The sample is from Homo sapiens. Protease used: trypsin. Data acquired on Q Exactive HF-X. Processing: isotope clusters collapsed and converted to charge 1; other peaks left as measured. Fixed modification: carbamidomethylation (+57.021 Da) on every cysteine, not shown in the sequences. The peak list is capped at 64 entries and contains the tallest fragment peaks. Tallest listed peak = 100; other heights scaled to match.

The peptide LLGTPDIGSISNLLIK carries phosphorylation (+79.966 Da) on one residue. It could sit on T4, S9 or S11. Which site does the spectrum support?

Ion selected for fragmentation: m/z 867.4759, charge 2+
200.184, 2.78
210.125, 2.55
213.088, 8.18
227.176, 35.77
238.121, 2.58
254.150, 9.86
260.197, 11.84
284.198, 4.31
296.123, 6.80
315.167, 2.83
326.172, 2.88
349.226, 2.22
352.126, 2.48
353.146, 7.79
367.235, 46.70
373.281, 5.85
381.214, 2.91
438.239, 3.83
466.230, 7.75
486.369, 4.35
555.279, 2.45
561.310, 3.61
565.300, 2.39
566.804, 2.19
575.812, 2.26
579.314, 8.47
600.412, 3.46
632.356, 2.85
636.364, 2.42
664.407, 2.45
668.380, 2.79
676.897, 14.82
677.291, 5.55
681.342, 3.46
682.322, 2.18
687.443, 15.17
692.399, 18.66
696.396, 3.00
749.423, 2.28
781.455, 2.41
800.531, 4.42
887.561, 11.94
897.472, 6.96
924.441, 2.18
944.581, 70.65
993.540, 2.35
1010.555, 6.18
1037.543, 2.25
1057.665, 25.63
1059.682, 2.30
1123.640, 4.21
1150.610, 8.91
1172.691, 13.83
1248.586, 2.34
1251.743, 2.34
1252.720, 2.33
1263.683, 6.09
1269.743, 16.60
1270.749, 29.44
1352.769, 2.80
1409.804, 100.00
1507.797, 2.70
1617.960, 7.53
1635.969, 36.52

Placement on T4 fits y9 at 944.581, y10 at 1057.665 and y12 at 1269.743; placement on S9 does not. The assignment to T4 agrees with y9 at 944.581, y10 at 1057.665 and y12 at 1269.743, while the assignment to S11 does not. The site is T4, and the peptide is written LLGT(+79.97)PDIGSISNLLIK.

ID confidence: confident
Peak identities: 213.088 is internal PD, 227.176 is b2, 260.197 is y2, 284.198 is b3, 315.167 is internal ISN, 326.172 is internal PDI, 352.126 is internal LGT(+79.97), 367.235 is b4-H3PO4, 373.281 is y3, 486.369 is y4, 579.314 is b6-H3PO4, 600.412 is y5, 676.897 is y13-H3PO4++, 677.291 is b6, 687.443 is y6, 692.399 is b7-H3PO4, 749.423 is b8-H3PO4, 800.531 is y7, 887.561 is y8, 944.581 is y9, 1057.665 is y10, 1150.610 is b12-H3PO4, 1172.691 is y11, 1248.586 is b12, 1251.743 is y12-H2O, 1252.720 is y12-NH3, 1263.683 is b13-H3PO4, 1269.743 is y12, 1352.769 is y13-H3PO4, 1409.804 is y14-H3PO4, 1507.797 is y14